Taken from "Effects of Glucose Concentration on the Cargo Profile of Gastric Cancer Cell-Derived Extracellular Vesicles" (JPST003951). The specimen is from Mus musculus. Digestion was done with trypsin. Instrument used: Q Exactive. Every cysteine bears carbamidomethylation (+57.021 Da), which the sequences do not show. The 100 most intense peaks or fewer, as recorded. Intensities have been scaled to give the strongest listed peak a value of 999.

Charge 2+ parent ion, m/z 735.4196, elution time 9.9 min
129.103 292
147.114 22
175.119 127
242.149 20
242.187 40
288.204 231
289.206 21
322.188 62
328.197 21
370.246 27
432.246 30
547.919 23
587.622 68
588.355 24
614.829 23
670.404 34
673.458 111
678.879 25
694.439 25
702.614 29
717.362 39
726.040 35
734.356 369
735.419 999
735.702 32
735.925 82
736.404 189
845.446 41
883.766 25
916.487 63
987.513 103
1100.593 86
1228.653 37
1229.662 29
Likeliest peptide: LKQLAAEQGKDIR 0.90
PTMs: none
Precursor mass error: -7.8 ppm
Share of listed intensity explained: 27%
Bonds covered: 9 of 12
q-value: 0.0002
Source protein: Electron transfer flavoprotein-ubiquinone oxidoreductase, mitochondrial (Etfdh, Q921G7)
Position in protein: 86-98
Species: Mus musculus
Fragment ions: 175.119 [y1], 288.204 [y2], 588.355 [y5], 845.446 [y7], 916.487 [y8], 987.513 [y9], 1100.593 [y10], 1228.653 [y11], 614.829 [y11++], 678.879 [y12++], 242.187 [b2], 370.246 [b3], 242.149 [internal QL], 289.206 [y2 iso1], 1229.662 [y11 iso1]